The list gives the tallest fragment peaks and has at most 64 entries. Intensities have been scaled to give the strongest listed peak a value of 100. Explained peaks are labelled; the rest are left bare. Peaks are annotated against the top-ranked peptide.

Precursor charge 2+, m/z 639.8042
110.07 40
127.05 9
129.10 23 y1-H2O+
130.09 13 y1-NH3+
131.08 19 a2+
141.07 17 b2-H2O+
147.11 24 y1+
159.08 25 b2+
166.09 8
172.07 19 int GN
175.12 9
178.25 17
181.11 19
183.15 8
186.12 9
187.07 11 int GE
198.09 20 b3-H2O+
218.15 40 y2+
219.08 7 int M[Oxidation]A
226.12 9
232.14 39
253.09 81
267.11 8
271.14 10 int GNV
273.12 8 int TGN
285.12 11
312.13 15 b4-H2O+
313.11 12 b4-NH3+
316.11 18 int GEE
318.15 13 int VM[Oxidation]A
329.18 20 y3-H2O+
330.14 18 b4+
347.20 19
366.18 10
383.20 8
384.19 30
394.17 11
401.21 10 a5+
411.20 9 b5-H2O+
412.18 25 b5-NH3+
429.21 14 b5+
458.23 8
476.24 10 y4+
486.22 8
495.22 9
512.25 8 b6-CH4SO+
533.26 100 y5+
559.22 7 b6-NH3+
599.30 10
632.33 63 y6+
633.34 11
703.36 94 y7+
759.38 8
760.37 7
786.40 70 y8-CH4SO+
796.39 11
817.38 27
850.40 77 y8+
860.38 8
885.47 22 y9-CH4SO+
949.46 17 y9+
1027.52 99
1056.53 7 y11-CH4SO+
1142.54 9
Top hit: GTGNVM[Oxidation]AVGEEAK - 0.99
Modified residues: oxidation on M6; Formula: C51H87N15O21S; Monoisotopic mass: 1277.5922 Da; Mass error: +1.3 ppm; Share of listed intensity explained: 61%; Bonds covered: 9 of 12; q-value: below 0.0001; Observed mass: 1277.594 Da; Stretches of unproven order: G1-T2, G3-N4

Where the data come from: The sample material stems from Moorella thermoacetica ATCC 39073. Sample details: strain: ATCC 39073. The peptides come from proteins digested with trypsin. Instrument = Orbitrap Fusion Lumos; fragmentation = HCD.